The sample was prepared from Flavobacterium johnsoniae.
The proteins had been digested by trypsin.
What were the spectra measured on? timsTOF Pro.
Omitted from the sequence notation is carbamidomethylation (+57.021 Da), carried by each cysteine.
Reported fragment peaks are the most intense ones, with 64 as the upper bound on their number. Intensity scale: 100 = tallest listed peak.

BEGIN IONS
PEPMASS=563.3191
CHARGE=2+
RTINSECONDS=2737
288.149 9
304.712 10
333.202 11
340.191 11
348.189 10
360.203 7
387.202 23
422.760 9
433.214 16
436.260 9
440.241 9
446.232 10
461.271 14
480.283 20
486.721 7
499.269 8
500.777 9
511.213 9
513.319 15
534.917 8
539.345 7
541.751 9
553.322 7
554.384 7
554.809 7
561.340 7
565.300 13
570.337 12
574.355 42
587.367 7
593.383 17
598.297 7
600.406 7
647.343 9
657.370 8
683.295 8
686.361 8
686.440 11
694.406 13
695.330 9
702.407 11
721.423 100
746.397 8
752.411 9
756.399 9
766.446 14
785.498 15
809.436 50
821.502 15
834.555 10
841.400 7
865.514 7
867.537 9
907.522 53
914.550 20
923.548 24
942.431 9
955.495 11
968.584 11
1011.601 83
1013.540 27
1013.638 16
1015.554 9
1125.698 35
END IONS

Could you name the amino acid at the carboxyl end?
Lysine, symbol K.

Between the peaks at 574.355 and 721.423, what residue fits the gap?
That is a gap of 147.068, so it matches phenylalanine (F) (residue mass 147.068).

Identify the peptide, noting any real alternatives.
AFSVFILNSK
Chance of being right: 0.99

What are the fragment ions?
348.189 y3+, 461.271 y4+, 574.355 y5+, 721.423 y6+, 907.522 y8+, 387.202 b4-H2O+, 554.809 parent-NH3++

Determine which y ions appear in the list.
y3, y4, y5, y6 and y8.